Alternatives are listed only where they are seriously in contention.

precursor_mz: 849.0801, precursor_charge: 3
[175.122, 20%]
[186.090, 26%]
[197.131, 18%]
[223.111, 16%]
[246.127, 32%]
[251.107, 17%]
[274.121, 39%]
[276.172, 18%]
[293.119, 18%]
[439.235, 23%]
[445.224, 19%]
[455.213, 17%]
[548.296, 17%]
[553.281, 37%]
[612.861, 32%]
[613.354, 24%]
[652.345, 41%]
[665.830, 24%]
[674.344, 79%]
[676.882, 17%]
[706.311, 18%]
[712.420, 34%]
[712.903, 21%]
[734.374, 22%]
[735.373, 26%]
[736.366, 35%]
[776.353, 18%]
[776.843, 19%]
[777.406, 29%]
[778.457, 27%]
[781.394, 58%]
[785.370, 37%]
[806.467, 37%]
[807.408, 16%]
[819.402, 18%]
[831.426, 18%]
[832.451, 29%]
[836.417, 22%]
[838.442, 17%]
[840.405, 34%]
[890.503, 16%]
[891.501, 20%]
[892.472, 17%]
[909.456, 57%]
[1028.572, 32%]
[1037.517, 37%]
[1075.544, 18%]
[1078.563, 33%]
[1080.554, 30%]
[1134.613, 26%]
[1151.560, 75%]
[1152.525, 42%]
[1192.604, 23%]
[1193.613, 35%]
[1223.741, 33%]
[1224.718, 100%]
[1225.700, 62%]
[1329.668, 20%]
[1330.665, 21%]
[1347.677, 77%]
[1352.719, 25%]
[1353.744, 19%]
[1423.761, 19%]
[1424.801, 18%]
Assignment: GQEEYVLSYEPVNQQEVNYTR
Probability: 0.99
Chemical formula: C111H165N29O40
Precursor error: +16.3 ppm
Matched intensity: 34%
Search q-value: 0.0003
Protein match: Disks large homolog 1 (DLG1, Q12959)
Taxon: Homo sapiens
Precursor neutral mass: 2544.218 Da
Labelled peaks:
| m/z | ion |
|---|---|
| 175.122 | y(1) |
| 186.090 | b(2) |
| 276.172 | y(2) |
| 439.235 | y(3) |
| 553.281 | y(4) |
| 652.345 | y(5) |
| 665.830 | y(11)-NH3++ |
| 674.344 | y(11)++ |
| 706.311 | b(6) |
| 781.394 | y(6) |
| 819.402 | b(7) |
| 909.456 | y(7) |
| 1037.517 | y(8) |
| 1151.560 | y(9) |
| 1329.668 | y(11)-H2O |
| 1330.665 | y(11)-NH3 |
| 1347.677 | y(11) |

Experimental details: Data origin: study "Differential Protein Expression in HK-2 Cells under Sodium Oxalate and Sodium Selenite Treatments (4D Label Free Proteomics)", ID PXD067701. The material is from Homo sapiens. The sample: strain: HK-2; material: cells; treatment: sodium oxalate. Digestion of the proteins employed trypsin. Tandem mass spectra were obtained on Q Exactive by means of HCD fragmentation.